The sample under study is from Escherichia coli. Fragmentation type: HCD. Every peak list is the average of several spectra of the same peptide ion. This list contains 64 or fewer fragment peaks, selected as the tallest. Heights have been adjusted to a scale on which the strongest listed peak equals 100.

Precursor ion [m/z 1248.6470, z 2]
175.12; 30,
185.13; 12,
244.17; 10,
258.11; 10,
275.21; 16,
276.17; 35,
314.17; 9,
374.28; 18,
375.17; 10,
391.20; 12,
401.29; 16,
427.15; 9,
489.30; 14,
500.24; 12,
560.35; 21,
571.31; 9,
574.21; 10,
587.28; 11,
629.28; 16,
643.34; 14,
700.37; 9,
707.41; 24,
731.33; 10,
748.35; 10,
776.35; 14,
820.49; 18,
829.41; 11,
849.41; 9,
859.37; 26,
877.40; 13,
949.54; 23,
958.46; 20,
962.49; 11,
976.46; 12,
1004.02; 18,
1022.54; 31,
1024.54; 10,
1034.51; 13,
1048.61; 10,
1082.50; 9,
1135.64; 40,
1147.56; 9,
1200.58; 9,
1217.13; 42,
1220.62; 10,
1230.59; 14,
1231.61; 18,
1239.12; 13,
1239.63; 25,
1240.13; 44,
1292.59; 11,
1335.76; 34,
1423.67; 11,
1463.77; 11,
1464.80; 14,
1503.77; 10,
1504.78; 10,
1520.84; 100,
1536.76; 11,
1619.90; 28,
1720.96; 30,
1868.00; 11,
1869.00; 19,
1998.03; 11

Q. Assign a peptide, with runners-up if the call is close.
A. LAEGEEFTVGQSISVELFADVKK - 0.99

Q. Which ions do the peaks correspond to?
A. 275.21 is y2 | 374.28 is y3 | 489.30 is y4 | 560.35 is y5 | 707.41 is y6 | 820.49 is y7 | 949.54 is y8 | 1048.61 is y9 | 1135.64 is y10 | 1335.76 is y12 | 1520.84 is y14 | 1619.90 is y15 | 1720.96 is y16 | 1868.00 is y17 | 185.13 is b2 | 314.17 is b3 | 500.24 is b5 | 629.28 is b6 | 776.35 is b7 | 877.40 is b8 | 976.46 is b9 | 859.37 is b8-18 | 958.46 is b9-18 | 748.35 is a7 | 849.41 is a8 | 1239.63 is precursor-18^2+ | 1240.13 is precursor-17^2+ | 258.11 is internal AEG | 1869.00 is y17 isotope

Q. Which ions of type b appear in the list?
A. b2, b3, b5, b6, b7, b8 and b9.

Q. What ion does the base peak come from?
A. Ion y14 is the peak at m/z 1520.84: the last 14 residues (GQSISVELFADVKK), charge 1+.

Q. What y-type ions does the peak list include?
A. y2, y3, y4, y5, y6, y7, y8, y9, y10, y12, y14, y15, y16 and y17.